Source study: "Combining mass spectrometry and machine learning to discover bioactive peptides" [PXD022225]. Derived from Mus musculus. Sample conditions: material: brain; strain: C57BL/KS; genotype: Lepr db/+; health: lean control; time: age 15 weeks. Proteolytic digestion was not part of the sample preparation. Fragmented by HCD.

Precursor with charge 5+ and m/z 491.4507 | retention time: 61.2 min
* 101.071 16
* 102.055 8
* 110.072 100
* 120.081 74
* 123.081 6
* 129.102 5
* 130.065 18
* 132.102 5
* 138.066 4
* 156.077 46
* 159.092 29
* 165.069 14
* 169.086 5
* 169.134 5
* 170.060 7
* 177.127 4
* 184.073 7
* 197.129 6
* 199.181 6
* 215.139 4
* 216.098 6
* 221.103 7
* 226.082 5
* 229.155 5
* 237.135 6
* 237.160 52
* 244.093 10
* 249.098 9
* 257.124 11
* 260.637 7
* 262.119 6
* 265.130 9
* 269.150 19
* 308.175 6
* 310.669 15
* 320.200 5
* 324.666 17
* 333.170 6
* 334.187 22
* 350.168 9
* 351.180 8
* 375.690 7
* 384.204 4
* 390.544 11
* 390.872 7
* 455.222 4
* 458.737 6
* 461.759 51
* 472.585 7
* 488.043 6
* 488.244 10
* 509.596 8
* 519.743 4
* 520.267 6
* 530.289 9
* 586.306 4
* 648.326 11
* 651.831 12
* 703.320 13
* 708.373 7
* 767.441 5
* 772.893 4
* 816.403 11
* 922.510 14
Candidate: PVHWQFNELDQHPADRILTH
Confidence in the match: secure, 99%
Calculated mass: 2452.2036 Da | Intensity explained: 65% | Measured neutral mass: 2452.217 Da | Residues the ladder does not order: P1-V2, F6-N7, D10-Q11, P13-D15, R16-L18
Peak identities:
mz,ion
101.07,immonium Q
102.06,immonium E
110.07,immonium H
120.08,immonium F
138.07,y1-H2O
156.08,y1
159.09,immonium W
169.13,a2
197.13,b2
215.14,internal LT
216.10,internal NE-CO
226.08,internal NE-H2O
237.14,internal VH
244.09,internal NE
257.12,y2
260.64,b4 2+
262.12,internal FN
308.18,y8 3+
320.20,y5 2+
324.67,b5 2+
334.19,b3
455.22,b7 2+
461.76,y8 2+
472.59,y12 3+
488.04,precursor-NH3 5+
488.24,precursor-NH3 5+ isotope
519.74,b8 2+
520.27,b4
530.29,y9 2+
648.33,b5
651.83,y11 2+
708.37,y12 2+
772.89,y13 2+
922.51,y8